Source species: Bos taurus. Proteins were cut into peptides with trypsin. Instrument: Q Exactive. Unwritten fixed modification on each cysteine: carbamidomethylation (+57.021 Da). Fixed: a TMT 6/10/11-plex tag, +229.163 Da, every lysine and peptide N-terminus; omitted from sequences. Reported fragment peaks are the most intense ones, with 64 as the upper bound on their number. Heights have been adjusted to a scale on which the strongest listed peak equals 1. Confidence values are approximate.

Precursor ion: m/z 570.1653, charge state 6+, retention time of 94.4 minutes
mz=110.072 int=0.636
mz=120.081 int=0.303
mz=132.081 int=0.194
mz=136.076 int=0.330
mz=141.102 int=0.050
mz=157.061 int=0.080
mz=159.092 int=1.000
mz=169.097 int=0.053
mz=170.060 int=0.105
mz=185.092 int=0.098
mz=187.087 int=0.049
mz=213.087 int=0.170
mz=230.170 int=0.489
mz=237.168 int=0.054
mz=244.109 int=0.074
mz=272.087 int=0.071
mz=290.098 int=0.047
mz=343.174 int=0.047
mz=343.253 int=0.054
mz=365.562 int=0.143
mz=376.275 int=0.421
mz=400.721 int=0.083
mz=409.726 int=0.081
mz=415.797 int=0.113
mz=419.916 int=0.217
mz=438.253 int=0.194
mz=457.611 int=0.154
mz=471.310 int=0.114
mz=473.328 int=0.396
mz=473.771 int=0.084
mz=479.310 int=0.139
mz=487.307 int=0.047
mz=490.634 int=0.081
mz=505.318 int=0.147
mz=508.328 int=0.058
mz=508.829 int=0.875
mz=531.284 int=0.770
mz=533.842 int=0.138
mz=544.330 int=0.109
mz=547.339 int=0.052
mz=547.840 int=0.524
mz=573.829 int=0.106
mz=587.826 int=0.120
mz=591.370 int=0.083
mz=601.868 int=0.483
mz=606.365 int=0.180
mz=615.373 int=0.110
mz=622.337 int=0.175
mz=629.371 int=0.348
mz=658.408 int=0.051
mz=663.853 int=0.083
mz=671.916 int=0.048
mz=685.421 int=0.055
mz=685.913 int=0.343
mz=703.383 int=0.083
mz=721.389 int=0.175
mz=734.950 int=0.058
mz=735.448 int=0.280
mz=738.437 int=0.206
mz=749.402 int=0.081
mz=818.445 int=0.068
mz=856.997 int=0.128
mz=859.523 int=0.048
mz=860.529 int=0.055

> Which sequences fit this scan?
LKEGAHYLVWGVSSDLWGEKPK (firm)

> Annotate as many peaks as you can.
| m/z | ion |
|---|---|
| 376.275 | y1 +K |
| 473.328 | y2 +P |
| 237.168 | y2(2+) |
| 415.797 | y3(2+) +K |
| 508.829 | y5(2+) +GE |
| 601.868 | y6(2+) +W |
| 658.408 | y7(2+) +L |
| 343.253 | b1 +L |
| 479.310 | b5(2+) |
| 547.840 | b6(2+) +H |
| 365.562 | b6(3+) |
| 629.371 | b7(2+) +Y |
| 419.916 | b7(3+) |
| 685.913 | b8(2+) +L |
| 457.611 | b8(3+) |
| 735.448 | b9(2+) +V |
| 490.634 | b9(3+) |
| 856.997 | b11(2+) +WG |
| 471.310 | y4-18(2+) |
| 244.109 | internal WG |
| 272.087 | internal SSD-18 |
| 290.098 | internal SSD |
| 343.174 | internal VWG |
| 487.307 | internal KE |
| 544.330 | internal KEG |
| 110.072 | imm(H) |
| 136.076 | imm(Y) |
| 159.092 | imm(W) |
| 230.170 | tag ion |

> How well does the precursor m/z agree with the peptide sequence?
+0.2 ppm, based on a calculated m/z of 570.1652.

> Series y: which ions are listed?
y1, y2, y3, y5, y6 and y7.